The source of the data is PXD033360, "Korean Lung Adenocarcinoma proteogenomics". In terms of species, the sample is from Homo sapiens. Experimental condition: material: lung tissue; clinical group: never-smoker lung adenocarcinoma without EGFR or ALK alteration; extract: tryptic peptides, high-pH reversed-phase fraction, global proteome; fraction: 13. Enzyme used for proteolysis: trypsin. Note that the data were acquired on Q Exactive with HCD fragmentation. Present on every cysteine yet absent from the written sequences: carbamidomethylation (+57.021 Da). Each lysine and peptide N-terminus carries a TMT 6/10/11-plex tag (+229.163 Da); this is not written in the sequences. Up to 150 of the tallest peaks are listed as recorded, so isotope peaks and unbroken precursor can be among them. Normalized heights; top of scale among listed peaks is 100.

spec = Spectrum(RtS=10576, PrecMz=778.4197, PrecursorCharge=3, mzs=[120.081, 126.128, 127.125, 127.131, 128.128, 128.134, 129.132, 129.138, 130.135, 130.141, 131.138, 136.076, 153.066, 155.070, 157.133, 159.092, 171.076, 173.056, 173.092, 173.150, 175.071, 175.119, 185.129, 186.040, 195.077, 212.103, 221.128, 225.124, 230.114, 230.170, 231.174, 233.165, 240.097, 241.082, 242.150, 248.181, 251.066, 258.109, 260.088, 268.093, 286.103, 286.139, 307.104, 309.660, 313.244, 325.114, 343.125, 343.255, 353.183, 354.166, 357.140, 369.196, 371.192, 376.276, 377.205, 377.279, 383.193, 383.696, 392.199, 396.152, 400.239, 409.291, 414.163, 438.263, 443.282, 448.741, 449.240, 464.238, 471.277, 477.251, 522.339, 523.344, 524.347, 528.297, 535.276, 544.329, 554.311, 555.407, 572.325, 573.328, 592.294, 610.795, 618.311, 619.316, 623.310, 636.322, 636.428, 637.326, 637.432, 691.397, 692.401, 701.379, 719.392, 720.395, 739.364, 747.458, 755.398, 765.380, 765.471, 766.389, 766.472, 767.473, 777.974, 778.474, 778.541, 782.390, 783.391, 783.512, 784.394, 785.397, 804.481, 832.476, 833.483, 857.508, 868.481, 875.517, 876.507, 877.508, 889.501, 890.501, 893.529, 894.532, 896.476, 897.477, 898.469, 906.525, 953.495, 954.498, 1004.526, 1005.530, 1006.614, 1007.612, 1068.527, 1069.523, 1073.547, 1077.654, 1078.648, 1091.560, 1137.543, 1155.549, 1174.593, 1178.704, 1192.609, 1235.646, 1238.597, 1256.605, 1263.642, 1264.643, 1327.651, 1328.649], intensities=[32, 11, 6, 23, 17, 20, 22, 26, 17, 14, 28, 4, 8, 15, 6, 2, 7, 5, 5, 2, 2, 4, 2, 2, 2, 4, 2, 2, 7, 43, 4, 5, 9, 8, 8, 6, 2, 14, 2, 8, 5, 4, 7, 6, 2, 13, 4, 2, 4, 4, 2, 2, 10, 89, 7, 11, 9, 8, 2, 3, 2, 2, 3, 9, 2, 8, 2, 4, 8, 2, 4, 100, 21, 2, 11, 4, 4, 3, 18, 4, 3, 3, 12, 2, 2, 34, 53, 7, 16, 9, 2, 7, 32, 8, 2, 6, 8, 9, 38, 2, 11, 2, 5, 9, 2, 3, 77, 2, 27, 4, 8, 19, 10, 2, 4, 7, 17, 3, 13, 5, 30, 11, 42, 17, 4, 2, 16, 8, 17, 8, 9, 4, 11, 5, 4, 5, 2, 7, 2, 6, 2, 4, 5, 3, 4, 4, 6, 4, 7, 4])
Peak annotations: 376.276 [y1] | 523.344 [y2] | 636.428 [y3] | 765.471 [y4] | 893.529 [y5] | 1006.614 [y6] | 1077.654 [y7] | 1178.704 [y8] | 719.392 [y11 2+] | 377.205 [b1] | 464.238 [b2] | 535.276 [b3] | 636.322 [b4] | 783.391 [b5] | 896.476 [b6] | 953.495 [b7] | 1068.527 [b8] | 1155.549 [b9] | 1256.605 [b10] | 1327.651 [b11] | 747.458 [y4-H2O] | 875.517 [y5-H2O] | 876.507 [y5-NH3] | 438.263 [y5-H2O 2+] | 400.239 [b2-CH4SO] | 471.277 [b3-CH4SO] | 572.325 [b4-CH4SO] | 618.311 [b4-H2O] | 765.380 [b5-H2O] | 832.476 [b6-CH4SO] | 889.501 [b7-CH4SO] | 1004.526 [b8-CH4SO] | 1091.560 [b9-CH4SO] | 1137.543 [b9-H2O] | 1192.609 [b10-CH4SO] | 1238.597 [b10-H2O] | 1263.642 [b11-CH4SO] | 755.398 [a5] | 868.481 [a6] | 157.133 [internal AI-CO] | 173.056 [internal GN[Deamidated]] | 173.092 [internal AT] | 185.129 [internal AI] | 230.114 [internal QE-CO] | 240.097 [internal QE-H2O] | 242.150 [internal IQ] | 258.109 [internal QE] | 260.088 [internal GN[Deamidated]S] | 286.139 [internal IGN[Deamidated]] | 353.183 [internal IQE-H2O] | 371.192 [internal IQE] | 120.081 [imm(F)] | 230.170 [tag ion] | 126.128 [tag reporter] | 127.125 [tag reporter] | 127.131 [tag reporter] | 128.128 [tag reporter] | 128.134 [tag reporter] | 129.132 [tag reporter] | 129.138 [tag reporter] | 130.135 [tag reporter] | 130.141 [tag reporter] | 131.138 [tag reporter] | 231.174 [tag ion M+1] | 377.279 [y1 M+1] | 524.347 [y2 M+1] | 573.328 [b4-CH4SO M+1] | 619.316 [b4-H2O M+1] | 637.326 [b4 M+1] | 637.432 [y3 M+1] | 766.389 [b5-H2O M+1] | 766.472 [y4 M+1] | 767.473 [y4 M+2] | 784.394 [b5 M+1] | 785.397 [b5 M+2] | 833.483 [b6-CH4SO M+1] | 877.508 [y5-NH3 M+1] | 890.501 [b7-CH4SO M+1] | 894.532 [y5 M+1] | 897.477 [b6 M+1] | 954.498 [b7 M+1] | 1005.530 [b8-CH4SO M+1] | 1007.612 [y6 M+1] | 1069.523 [b8 M+1] | 1078.648 [y7 M+1] | 1264.643 [b11-CH4SO M+1] | 1328.649 [b11 M+1]
Proposed peptide: M[Oxidation]SATFIGN[Deamidated]STAIQELFK
Match confidence: 0.99
Modified residues: oxidation on M1 and deamidation on N8
Chemical formula: C99[13C]8H171N21[15N]2O32S
Cleavages seen: 16 of 16
Observed mass: 2332.237 Da
Residues the ladder does not order: none